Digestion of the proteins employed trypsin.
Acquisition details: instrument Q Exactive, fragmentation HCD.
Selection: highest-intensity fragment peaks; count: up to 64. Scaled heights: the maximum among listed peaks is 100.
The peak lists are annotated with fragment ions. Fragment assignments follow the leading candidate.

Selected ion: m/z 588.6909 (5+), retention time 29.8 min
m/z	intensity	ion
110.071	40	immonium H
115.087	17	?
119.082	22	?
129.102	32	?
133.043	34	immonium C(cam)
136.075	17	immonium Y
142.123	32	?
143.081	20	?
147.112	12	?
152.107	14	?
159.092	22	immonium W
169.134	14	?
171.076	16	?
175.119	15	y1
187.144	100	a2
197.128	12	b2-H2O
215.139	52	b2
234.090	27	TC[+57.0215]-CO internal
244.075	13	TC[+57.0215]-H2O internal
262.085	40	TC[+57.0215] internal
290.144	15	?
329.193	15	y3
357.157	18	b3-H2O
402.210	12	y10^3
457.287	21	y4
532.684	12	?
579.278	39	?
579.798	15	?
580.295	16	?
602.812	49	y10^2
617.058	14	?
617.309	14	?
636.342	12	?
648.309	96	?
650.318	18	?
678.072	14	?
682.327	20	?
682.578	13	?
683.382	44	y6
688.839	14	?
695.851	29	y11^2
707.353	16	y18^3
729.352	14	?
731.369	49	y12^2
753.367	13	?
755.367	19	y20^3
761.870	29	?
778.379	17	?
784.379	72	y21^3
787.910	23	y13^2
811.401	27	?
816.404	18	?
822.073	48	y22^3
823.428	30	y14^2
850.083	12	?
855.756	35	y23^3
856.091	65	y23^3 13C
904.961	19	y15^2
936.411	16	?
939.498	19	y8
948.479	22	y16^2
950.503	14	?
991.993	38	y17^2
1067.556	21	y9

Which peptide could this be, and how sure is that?
- LTC[+57.0215]TLSSGHSSYAIAWHQQQPEKGPR 99%

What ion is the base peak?
m/z 187.144 is labelled a2, which refers to the first 2 residues (LT), charge 1+, minus CO.

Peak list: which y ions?
y1, y3, y4, y6, y8, y9, y10, y11, y12, y13, y14, y15, y16, y17, y18, y20, y21, y22 and y23.

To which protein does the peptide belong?
Immunoglobulin lambda variable 4-69 (IGLV4-69, A0A075B6H9), residues 40 to 65.

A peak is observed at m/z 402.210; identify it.
You are looking at y10^3 at m/z 402.210, which corresponds to the last 10 residues (HQQQPEKGPR), charge 3+.